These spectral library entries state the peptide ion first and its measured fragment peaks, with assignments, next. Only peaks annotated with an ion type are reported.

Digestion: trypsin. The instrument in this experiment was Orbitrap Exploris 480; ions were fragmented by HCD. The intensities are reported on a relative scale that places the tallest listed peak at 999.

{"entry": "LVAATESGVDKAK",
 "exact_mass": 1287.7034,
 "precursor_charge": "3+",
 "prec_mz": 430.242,
 "ions": [[185.1646,999,"a2"],[213.1593,280,"b2"],[704.3920,261,"y7"],[129.1021,217,"y1-H2O"],[147.1125,167,"y1"],[244.1288,102,"internal AAT"],[617.3617,99,"y6"],[102.0549,88,"immonium E"],[833.4329,85,"y8"],[461.2695,83,"y4"],[346.2455,65,"y3"],[130.0864,58,"y1-NH3"],[218.1497,53,"y2"],[226.1191,53,"internal AAT-H2O"],[242.1500,42,"internal VAA"],[467.7424,40,"y9++"],[918.4642,36,"y9-NH3 isotope"],[459.2374,36,"y9-NH3++"],[917.4580,32,"y9-NH3"],[373.1719,30,"internal AATE"],[503.2633,30,"y10++"],[560.3342,27,"y5"]]}
Probability: 0.99

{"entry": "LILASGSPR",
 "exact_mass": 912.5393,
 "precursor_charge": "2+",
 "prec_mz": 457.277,
 "ions": [[687.3787,999,"y7"],[199.1801,833,"a2"],[574.2935,509,"y6"],[227.1748,459,"b2"],[503.2562,373,"y5"],[175.1188,234,"y1"],[416.2232,100,"y4"],[158.0922,91,"y1-NH3"],[272.1701,83,"y2"],[340.2582,57,"b3"]]}
Probability: 0.98